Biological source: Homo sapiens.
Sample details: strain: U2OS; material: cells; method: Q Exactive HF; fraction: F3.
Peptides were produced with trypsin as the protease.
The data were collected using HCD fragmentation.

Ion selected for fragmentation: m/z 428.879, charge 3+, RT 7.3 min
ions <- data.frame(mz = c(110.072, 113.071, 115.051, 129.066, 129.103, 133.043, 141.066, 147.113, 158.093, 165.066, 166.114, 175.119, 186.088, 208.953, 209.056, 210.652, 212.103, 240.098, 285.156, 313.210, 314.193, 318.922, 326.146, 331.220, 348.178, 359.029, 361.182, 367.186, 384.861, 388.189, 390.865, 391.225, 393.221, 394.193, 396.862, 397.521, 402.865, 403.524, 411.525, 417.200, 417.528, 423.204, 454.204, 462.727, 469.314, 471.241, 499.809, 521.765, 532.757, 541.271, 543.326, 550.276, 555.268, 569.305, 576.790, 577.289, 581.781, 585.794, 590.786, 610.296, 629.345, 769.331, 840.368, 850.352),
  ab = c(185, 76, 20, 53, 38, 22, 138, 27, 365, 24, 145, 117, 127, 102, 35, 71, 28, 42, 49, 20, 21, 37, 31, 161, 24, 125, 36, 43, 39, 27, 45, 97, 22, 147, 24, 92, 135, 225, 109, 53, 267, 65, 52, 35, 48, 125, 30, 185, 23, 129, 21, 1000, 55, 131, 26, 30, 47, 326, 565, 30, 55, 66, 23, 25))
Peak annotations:
| m/z | ion |
|---|---|
| 175.12 | y1 |
| 331.22 | y2 |
| 166.11 | y2++ |
| 391.23 | y6++ |
| 471.24 | y7++ |
| 521.77 | y8++ |
| 348.18 | y8+++ |
| 550.28 | y9++ |
| 367.19 | y9+++ |
| 585.79 | y10++ |
| 390.87 | y10+++ |
| 186.09 | b2 |
| 313.21 | y2-H2O |
| 314.19 | y2-NH3 |
| 462.73 | y7-NH3++ |
| 541.27 | y9-H2O++ |
| 576.79 | y10-H2O++ |
| 326.15 | b4-H2O |
| 158.09 | a2 |
| 423.20 | precursor-NH3+++ |
| 129.07 | internal AG |
| 110.07 | imm. H |
| 133.04 | imm. C(cam) |
| 577.29 | y10-H2O++ M+1 |
Shortlist:
- NAGTC[Carbamidomethyl]HVVDRR - 0.99
Modified residues: carbamidomethylation on C5
Formula: C50H85N21O17S
Source protein: Neurogenic locus notch homolog protein 1 (NOTCH1, P46531)
Neutral mass: 1283.615 Da
Residues the ladder does not order: H6-D9